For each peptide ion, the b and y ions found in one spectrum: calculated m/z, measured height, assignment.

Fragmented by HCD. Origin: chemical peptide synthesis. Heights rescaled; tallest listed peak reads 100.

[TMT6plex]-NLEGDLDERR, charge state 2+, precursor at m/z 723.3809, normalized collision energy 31
175.119	100	y1
331.220	16	y2
344.213	10	b1
430.715	1	y7++
457.297	8	b2
460.263	37	y3
551.778	1	y9++
575.290	2	y4
586.340	21	b3
636.325	24	b9++
643.361	2	b4
688.374	20	y5
758.388	53	b5
803.401	2	y6
860.422	7	y7
871.472	4	b6
986.499	51	b7
989.465	2	y8
1115.542	16	b8
1271.643	44	b9

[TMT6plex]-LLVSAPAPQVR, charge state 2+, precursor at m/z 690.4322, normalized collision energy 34
175.119	37	y1
274.187	5	y2
343.254	100	b1
402.246	1	y3
456.338	80	b2
499.299	12	y4
555.407	50	b3
570.336	3	y5
642.439	34	b4
667.389	50	y6
713.476	46	b5
738.426	20	y7
810.529	4	b6
825.458	56	y8
881.566	32	b7
924.526	40	y9
1037.610	44	y10
1106.677	3	b9
1205.745	4	b10

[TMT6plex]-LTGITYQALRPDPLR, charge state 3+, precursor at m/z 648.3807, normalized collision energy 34
175.119	31	y1
343.254	9	b1
385.256	95	y3
444.302	3	b2
501.323	7	b3
597.336	7	y5
614.407	10	b4
673.903	6	b10++
715.455	13	b5
722.430	1	b11++
750.420	2	y13++
779.943	100	b12++
800.944	5	y14++
828.470	2	b13++
878.518	4	b6
885.012	8	b14++
1006.577	4	b7
1077.614	4	b8
1190.698	1	b9
1329.727	4	y11

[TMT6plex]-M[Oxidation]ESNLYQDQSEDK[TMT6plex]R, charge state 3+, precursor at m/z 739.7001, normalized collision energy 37
175.119	29	y1
266.692	100	y2++
324.206	13	y3++
377.206	4	b1
388.727	3	y4++
432.243	9	y5++
496.272	89	y6++
506.248	5	b2
532.377	25	y2
553.786	8	y7++
593.280	2	b3
617.815	7	y8++
647.404	7	y3
699.347	14	y9++
707.323	22	b4
755.889	9	y10++
776.446	3	y4
812.910	12	y11++
820.407	19	b5
856.426	21	y12++
863.478	11	y5
920.947	19	y13++
983.471	7	b6
1021.991	3	b13++
1106.564	14	y7
1226.556	4	b8
1234.623	9	y8
1397.686	8	y9

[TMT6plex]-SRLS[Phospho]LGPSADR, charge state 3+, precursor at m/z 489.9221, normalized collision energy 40
175.119	100	y1
181.095	3	y3++
237.155	52	b2++
290.146	3	y2
293.697	8	b3++
301.648	3	y6++
317.202	5	b1
361.183	4	y3
448.215	24	y4
462.249	4	b6++
473.303	7	b2
545.268	32	y5
586.387	4	b3
602.289	41	y6
715.373	13	y7

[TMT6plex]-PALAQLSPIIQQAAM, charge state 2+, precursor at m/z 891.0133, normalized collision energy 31
150.058	8	y1
420.191	8	y4
511.344	8	b3
548.250	7	y5
582.381	18	b4
710.440	25	b5
823.524	48	b6
910.556	100	b7
1120.693	49	b9
1233.777	28	b10
1361.835	8	b11

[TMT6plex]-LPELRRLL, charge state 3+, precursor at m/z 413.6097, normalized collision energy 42
132.102	7	y1
279.198	58	y4++
335.740	21	y5++
343.254	100	b1
401.287	6	y3
419.771	3	b5++
440.307	4	b2
448.787	14	y7++
557.388	2	y4
569.350	22	b3
682.434	3	b4

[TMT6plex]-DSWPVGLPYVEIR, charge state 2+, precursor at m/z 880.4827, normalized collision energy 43
175.119	64	y1
288.203	62	y2
345.197	95	b1
432.229	100	b2
516.314	7	y4
618.308	63	b3
679.377	6	y5
715.361	13	b4
776.430	38	y6
814.430	14	b5
871.451	45	b6
889.514	9	y7
946.536	24	y8
984.535	15	b7
1045.604	9	y9
1142.657	47	y10
1328.736	8	y11
1415.768	28	y12

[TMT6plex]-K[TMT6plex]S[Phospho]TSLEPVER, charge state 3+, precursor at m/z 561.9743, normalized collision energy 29
175.119	74	y1
250.645	2	y4++
294.218	23	b1++
304.162	3	y2
377.717	72	b2++
428.241	18	b3++
471.757	12	b4++
500.283	60	y4
592.820	100	b6++
629.325	12	y5
641.346	4	b7++
690.881	21	b8++
742.409	17	y6
755.402	28	b9++
829.441	15	y7
930.489	30	y8

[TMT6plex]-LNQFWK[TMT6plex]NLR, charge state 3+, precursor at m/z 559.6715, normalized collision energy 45
175.119	100	y1
288.203	18	y2
343.254	55	b1
380.256	3	y4++
402.246	16	y3
457.297	73	b2
473.295	8	y5++
546.829	4	y6++
585.356	91	b3
610.859	6	y7++
638.384	11	b6++
667.880	11	y8++
695.406	9	b7++
732.424	45	b4
759.504	8	y4
918.503	18	b5
945.583	13	y5
1092.652	11	y6
1220.710	6	y7
1334.753	8	y8

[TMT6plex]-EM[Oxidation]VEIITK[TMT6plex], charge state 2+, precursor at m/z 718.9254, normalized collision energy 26
359.213	71	b1
376.276	66	y1
477.323	100	y2
506.248	29	b2
590.407	84	y3
605.317	47	b3
703.492	77	y4
734.359	70	b4
832.534	61	y5
847.443	66	b5
931.603	31	y6
1061.575	28	b7
1078.638	35	y7

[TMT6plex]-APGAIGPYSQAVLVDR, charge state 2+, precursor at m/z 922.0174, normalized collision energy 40
175.119	87	y1
290.146	16	y2
301.207	100	b1
389.214	8	y3
398.260	4	b2
455.282	21	b3
502.298	14	y4
526.319	52	b4
601.367	9	y5
639.403	32	b5
672.404	12	y6
696.424	38	b6
800.462	7	y7
887.495	13	y8
956.540	5	b8
1043.572	4	b9
1050.558	5	y9
1147.611	15	y10
1171.631	3	b10
1204.632	34	y11
1242.668	3	b11
1317.716	8	y12
1341.736	1	b12
1388.753	3	y13
1445.775	6	y14
1542.828	28	y15
1668.916	2	b15